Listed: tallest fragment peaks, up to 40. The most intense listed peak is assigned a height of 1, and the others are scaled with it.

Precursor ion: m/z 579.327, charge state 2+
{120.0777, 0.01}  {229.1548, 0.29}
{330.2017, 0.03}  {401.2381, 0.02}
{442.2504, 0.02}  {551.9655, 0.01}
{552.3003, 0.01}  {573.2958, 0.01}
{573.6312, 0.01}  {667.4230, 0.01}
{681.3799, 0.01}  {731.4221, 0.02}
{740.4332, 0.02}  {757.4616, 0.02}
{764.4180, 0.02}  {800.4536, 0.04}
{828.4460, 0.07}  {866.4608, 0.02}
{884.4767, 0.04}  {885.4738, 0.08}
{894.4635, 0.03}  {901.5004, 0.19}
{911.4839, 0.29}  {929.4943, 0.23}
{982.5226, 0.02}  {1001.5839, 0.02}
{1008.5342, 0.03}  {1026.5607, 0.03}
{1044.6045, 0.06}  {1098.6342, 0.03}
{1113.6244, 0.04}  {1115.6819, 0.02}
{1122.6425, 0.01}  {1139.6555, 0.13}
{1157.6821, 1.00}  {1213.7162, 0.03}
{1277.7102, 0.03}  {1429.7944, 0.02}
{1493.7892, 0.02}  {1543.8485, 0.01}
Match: APRGKNGFTPL
Match confidence: 90%
Other contenders: -
Modified residues: none; Formula: C52H84N16O14; Theoretical neutral mass: 1156.6353 Da; Bonds covered: 3 of 10; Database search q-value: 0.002; From protein: Protein fem-1 homolog A (FEM1A, Q9BSK4); Protein positions: 529-539; Organism: Homo sapiens; Observed mass: 1156.639 Da; Order not fixed by the main ion series: A1-G7, P10-L11
Marked peaks:
{120.0777, 0.01} [?]  {229.1548, 0.29} [y2]
{330.2017, 0.03} [y3]  {401.2381, 0.02} [?]
{442.2504, 0.02} [?]  {551.9655, 0.01} [?]
{552.3003, 0.01} [?]  {573.2958, 0.01} [?]
{573.6312, 0.01} [?]  {667.4230, 0.01} [?]
{681.3799, 0.01} [b7]  {731.4221, 0.02} [?]
{740.4332, 0.02} [?]  {757.4616, 0.02} [?]
{764.4180, 0.02} [?]  {800.4536, 0.04} [a8]
{828.4460, 0.07} [b8]  {866.4608, 0.02} [?]
{884.4767, 0.04} [?]  {885.4738, 0.08} [?]
{894.4635, 0.03} [?]  {901.5004, 0.19} [a9]
{911.4839, 0.29} [b9-H2O]  {929.4943, 0.23} [b9]
{982.5226, 0.02} [?]  {1001.5839, 0.02} [?]
{1008.5342, 0.03} [b10-H2O]  {1026.5607, 0.03} [?]
{1044.6045, 0.06} [?]  {1098.6342, 0.03} [?]
{1113.6244, 0.04} [?]  {1115.6819, 0.02} [?]
{1122.6425, 0.01} [?]  {1139.6555, 0.13} [?]
{1157.6821, 1.00} [?]  {1213.7162, 0.03} [?]
{1277.7102, 0.03} [?]  {1429.7944, 0.02} [?]
{1493.7892, 0.02} [?]  {1543.8485, 0.01} [?]

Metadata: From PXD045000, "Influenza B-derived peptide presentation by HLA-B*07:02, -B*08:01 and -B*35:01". Origin (species): Homo sapiens. Measurement was carried out with no protease digestion. The instrument used was Q Exactive.